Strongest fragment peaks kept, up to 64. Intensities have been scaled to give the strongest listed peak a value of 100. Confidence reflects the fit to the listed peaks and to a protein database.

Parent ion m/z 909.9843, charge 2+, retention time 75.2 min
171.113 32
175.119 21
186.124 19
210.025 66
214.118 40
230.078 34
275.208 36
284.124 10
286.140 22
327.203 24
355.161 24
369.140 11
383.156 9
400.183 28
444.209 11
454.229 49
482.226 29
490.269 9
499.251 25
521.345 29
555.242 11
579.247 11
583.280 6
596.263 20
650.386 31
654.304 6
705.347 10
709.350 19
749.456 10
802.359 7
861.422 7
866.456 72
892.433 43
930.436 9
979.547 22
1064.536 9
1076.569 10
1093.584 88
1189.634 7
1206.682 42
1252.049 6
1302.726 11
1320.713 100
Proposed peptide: GLDNVNINTEVEFVKK [0.99]
Modified residues: none; Calculated mass: 1817.9523 Da; Precursor error: +0.9 ppm; Bond coverage: 11 of 15; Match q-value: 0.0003; Source protein: Complement C5 isoform X1 (c5, A0A1S3PRG9); Position in protein: 1603-1618; Order not fixed by the main ion series: G1-L2, T9-E10, F13-V14
Matched peaks: 171.113 b2, 186.124 internal NV-CO, 214.118 internal NV, 230.078 internal DN, 275.208 y2, 286.140 b3, 327.203 internal VNI, 383.156 b4-NH3, 400.183 b4, 444.209 internal NTEV, 482.226 b5-NH3, 499.251 b5, 521.345 y4, 596.263 b6-NH3, 650.386 y5, 709.350 b7-NH3, 749.456 y6, 979.547 y8, 1076.569 y9-NH3, 1093.584 y9, 1206.682 y10, 1320.713 y11

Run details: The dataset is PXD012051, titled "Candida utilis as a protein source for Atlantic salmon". This one is from Salmo salar. Atlantic salmon were fed a fishmeal control diet or diets with soybean meal and/or Candida utilis yeast to study distal intestine responses and plasma proteome changes. Plasma from four fish per diet (fishmeal, soybean meal, soybean meal plus 200 g/kg C. utilis, fishmeal plus 200 g/kg C. utilis) was sampled after 30 days of feeding and analysed by label-free proteomics. Sample conditions: material: blood plasma. Proteins were subjected to digestion with trypsin. MS used: Q Exactive.